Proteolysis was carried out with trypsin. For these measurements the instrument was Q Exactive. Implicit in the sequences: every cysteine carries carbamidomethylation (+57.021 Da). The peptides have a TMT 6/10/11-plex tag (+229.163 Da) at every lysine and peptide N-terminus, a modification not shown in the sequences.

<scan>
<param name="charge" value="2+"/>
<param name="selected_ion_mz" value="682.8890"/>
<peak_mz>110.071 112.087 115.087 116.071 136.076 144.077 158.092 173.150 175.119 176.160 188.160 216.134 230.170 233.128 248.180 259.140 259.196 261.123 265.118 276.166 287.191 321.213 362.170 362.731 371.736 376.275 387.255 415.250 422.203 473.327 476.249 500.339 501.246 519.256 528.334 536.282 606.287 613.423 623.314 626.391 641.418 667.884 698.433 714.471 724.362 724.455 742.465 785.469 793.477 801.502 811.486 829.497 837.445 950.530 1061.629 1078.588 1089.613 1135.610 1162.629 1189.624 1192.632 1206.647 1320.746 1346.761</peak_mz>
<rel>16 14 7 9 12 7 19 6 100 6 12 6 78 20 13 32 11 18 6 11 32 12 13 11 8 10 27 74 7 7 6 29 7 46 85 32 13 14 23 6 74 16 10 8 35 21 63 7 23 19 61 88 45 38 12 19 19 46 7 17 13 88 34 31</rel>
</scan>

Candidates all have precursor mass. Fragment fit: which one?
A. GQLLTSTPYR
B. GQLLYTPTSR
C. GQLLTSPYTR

C, GQLLTSPYTR. Matched b and y ions stand at 13 for A, 9 for B and 15 for C.

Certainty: 99%
Assigned peaks: y1 at 175.119, b6 at 829.497, b3 at 528.334, intact tag at 230.170, b4 at 641.418, b2 at 415.250, b5 at 742.465, b6-H2O at 811.486, y4-NH3 at 519.256, y7 at 837.445, y8 at 950.530, y6 at 724.362, b1 at 287.191, y2-NH3 at 259.140, y4 at 536.282, a3 at 500.339, a2 at 387.255, y5 at 623.314, b5-H2O at 724.455, internal-PY-CO at 233.128, a6 at 801.502, y1-NH3 at 158.092, y9 at 1078.588, b8 at 1089.613, internal-PY at 261.123, imm R-NH3 at 112.087, a4 at 613.423, y5-NH3 at 606.287, internal-PYT at 362.170, imm Y at 136.076, y2 at 276.166, a1 at 259.196, a5 at 714.471, y3-NH3 at 422.203, internal-YT at 265.118